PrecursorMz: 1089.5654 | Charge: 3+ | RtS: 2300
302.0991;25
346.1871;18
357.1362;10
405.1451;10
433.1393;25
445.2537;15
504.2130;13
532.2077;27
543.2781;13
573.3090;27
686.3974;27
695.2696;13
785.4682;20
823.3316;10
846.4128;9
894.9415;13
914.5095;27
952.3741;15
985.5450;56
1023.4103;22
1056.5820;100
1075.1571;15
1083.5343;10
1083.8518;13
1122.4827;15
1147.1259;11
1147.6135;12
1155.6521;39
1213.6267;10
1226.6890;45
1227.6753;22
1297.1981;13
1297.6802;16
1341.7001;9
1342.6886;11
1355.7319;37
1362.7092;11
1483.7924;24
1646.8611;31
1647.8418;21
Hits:
#1 SVENLMNSVENINGNIIIVSTEHDAGKQLK (0.60)
#2 something else (0.40)
Observed mass: 3265.674 Da
Identified fragments:
m/z 1297.20: y24^2
m/z 543.28: b5
m/z 1147.13: y21^2
m/z 1362.71: y25^2
m/z 1213.63: y11
Further peaks fit a co-eluting peptide: ADDMVYQEAVAAEVIQVNGR/2 at m/z 1089.53, with b3 302.10, y3 346.19, b4 433.14, y4 445.25, b5 532.21, y6 686.40, y7 785.47, b7 823.33, y8 914.51, b8 952.37, y9 985.55, b9 1023.41, y10 1056.58, b10 1122.48, y11 1155.65, y12 1226.69, y13 1355.73, y14 1483.79, y15 1646.86

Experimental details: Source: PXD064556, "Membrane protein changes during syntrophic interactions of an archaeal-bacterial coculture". Organisms in this study: Nitratidesulfovibrio vulgaris str. Hildenborough and Methanococcus maripaludis S2. The sample: treatment: monoculture; material: whole cells; medium: CCMA medium, anaerobic, 37 °C; time: stationary phase. Proteins were cut into peptides with trypsin. Setup: Orbitrap Exploris 480, HCD.